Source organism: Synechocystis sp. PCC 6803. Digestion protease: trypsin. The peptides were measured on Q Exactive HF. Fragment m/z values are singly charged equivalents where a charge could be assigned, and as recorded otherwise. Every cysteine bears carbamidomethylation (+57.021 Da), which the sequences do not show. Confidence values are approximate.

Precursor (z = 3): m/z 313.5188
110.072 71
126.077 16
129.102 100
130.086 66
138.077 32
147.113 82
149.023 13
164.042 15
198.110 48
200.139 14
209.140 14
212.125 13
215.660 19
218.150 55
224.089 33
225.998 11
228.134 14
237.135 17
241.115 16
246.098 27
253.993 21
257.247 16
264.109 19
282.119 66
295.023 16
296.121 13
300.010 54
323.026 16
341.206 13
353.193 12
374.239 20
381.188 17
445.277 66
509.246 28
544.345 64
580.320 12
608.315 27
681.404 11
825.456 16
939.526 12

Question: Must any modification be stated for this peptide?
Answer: No, none to report.

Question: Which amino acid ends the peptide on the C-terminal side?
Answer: It is lysine (K).

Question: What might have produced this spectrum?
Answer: IGSHVAGVAK, near certain

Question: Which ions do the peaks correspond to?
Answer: y1+ = 147.113, y2+ = 218.150, y4+ = 374.239, y5+ = 445.277, y6+ = 544.345, y7+ = 681.404, y7++ = 341.206, y9+ = 825.456, y1-H2O+ = 129.102, y1-NH3+ = 130.086, y2-H2O+ = 200.139, VAG internal = 228.134, GSH-H2O internal = 264.109, GSH internal = 282.119, GSHV internal = 381.188, immonium H = 110.072

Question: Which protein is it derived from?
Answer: D-3-phosphoglycerate dehydrogenase (serA, P73821), residues 178 to 187.

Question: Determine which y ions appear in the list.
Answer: y1, y2, y4, y5, y6, y7 and y9.

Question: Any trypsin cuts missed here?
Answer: The peptide contains none.

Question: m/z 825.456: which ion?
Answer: m/z 825.456 = y9+; the last 9 residues (GSHVAGVAK), charge 1+.